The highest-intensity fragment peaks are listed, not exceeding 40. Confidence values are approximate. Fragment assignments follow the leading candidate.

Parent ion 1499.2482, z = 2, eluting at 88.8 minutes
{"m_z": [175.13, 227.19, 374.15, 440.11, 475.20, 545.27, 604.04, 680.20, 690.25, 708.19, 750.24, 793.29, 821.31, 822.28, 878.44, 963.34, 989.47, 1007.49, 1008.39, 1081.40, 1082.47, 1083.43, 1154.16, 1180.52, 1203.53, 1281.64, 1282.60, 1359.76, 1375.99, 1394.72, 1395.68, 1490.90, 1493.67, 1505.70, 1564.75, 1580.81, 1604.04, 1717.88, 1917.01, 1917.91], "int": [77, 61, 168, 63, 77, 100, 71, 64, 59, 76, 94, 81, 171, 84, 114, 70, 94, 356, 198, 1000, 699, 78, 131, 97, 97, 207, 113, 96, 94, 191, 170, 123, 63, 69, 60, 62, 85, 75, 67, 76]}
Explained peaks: 175.13 is y1, 374.15 is y3, 545.27 is b5, 680.20 is a6, 690.25 is b6-H2O, 708.19 is b6, 750.24 is y6, 793.29 is a7, 821.31 is b7, 822.28 is b7 iso1, 878.44 is b8, 989.47 is b9-H2O, 1007.49 is b9, 1008.39 is b9 iso1, 1081.40 is y9, 1082.47 is y9 iso1, 1180.52 is y10, 1203.53 is b11, 1281.64 is y11, 1282.60 is y11 iso1, 1375.99 is y25-H2O^2, 1394.72 is y12, 1395.68 is y12 iso1, 1493.67 is y13, 1564.75 is y14, 1604.04 is b15, 1917.01 is b18, 1917.91 is b18 iso1
Candidate peptides:
1. KTAEDYLGEPVTEAVITVPAYFNDAQR (99%)
PTMs: none
Monoisotopic mass: 2996.4767 Da
Cleavages seen: 15 of 26
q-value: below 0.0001
Observed mass: 2996.482 Da

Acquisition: Digestion enzyme: trypsin. Mass spectrometer: Orbitrap Fusion. Fragmentation method: HCD. Fragments were measured at unit resolution, so match them within 0.5 m/z.